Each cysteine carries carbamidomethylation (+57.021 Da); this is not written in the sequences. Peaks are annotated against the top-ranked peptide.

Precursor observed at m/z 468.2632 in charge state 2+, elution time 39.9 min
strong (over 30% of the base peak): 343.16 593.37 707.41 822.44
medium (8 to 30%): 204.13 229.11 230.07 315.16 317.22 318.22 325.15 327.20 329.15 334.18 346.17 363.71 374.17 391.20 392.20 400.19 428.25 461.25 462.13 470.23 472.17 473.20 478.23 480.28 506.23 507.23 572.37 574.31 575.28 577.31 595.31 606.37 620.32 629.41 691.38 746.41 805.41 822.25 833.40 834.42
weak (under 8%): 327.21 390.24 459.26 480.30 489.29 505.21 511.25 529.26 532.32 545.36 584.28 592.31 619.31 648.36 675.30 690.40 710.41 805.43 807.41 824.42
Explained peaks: 204.13 is y2, 317.22 is y3, 480.28 is y4, 593.37 is y5, 707.41 is y6, 822.44 is y7, 229.11 is b2, 343.16 is b3, 619.31 is b5, 805.41 is y7-17, 325.15 is b3-18, 315.16 is a3, 459.26 is parent-18^2, 390.24 is internal-LYL
Putative peptide: IDNLYLGK
Assignment confidence: 99%
Theoretical neutral mass: 934.5124 Da; Error: -0.6 ppm; Bond coverage: 6 of 7; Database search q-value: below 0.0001; From protein: Cu+-exporting ATPase (SAMN05444388_105279, A0A1M5P983); Protein positions: 602-609; Protein's organism: Flavobacterium johnsoniae; Order not shown by the fragments: G7-K8

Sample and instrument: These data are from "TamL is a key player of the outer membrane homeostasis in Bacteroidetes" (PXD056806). Organism(s): Flavobacterium johnsoniae. The peptides come from proteins digested with trypsin. Note that the instrument was timsTOF Pro.